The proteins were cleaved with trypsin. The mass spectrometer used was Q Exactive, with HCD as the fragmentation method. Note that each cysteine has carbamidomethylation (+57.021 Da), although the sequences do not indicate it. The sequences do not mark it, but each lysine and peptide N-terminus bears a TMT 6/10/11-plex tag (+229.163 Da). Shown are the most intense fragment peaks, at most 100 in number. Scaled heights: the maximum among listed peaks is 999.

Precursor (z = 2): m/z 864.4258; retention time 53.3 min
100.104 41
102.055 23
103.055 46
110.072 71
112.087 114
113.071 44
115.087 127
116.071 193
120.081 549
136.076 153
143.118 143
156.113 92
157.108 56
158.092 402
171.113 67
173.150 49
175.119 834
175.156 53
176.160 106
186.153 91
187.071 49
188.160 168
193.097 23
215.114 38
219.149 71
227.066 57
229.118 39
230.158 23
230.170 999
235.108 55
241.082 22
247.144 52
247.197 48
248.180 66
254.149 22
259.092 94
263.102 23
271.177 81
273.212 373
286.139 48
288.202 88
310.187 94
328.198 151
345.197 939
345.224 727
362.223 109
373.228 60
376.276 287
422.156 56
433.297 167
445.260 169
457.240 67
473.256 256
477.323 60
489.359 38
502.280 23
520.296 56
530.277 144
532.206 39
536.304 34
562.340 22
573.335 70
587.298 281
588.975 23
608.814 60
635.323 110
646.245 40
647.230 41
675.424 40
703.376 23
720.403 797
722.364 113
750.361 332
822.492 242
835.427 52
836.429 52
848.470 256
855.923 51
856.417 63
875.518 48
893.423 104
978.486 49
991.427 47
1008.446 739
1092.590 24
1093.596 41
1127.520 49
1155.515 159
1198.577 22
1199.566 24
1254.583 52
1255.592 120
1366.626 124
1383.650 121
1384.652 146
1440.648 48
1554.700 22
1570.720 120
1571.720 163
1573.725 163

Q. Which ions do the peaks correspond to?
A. y1 +R at 175.119; y2 +L at 288.202; y3 +G at 345.224; y5 +VE at 573.335; y6 +F at 720.403; y7 +D at 835.427; y8 +E(me) at 978.486; y10 +GY at 1198.577; y11 +G at 1255.592; b1 +D at 345.197; b2 +Q at 473.256; b3 +G at 530.277; b4 +G at 587.298; b5 +Y at 750.361; b6 +E(me) at 893.423; b7 +D at 1008.446; b8 +F at 1155.515; b9 +V at 1254.583; b11 +EG at 1440.648; y1-H2O at 157.108; y1-NH3 at 158.092; y2-NH3 at 271.177; y3-NH3 at 328.198; y4-NH3 at 457.240; y6-NH3 at 703.376; b7-NH3 at 991.427; a2 at 445.260; a3 at 502.280; a5 at 722.364; a8 at 1127.520; int(GL-CO) at 143.118; int(GL) at 171.113; int(EG) at 187.071; int(FV-CO) at 219.149; int(VE) at 229.118; int(DF-CO) at 235.108; int(E(me)D-H2O) at 241.082; int(FV) at 247.144; int(E(me)D) at 259.092; int(DF) at 263.102; int(VEG) at 286.139; int(YE(me)D) at 422.156; imm. E at 102.055; imm. R-NH3 at 112.087; imm. F at 120.081; imm. Y at 136.076; tag ion at 230.170; y7+i at 836.429

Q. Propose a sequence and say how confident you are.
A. DQGGYE(me)DFVEGLR
ID confidence: probable
Other candidates: n/a

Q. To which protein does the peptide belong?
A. Myosin light chain 1/3, skeletal muscle isoform (Myl1, P05977), residues 119 to 131.

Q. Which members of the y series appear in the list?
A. y1, y2, y3, y5, y6, y7, y8, y10 and y11.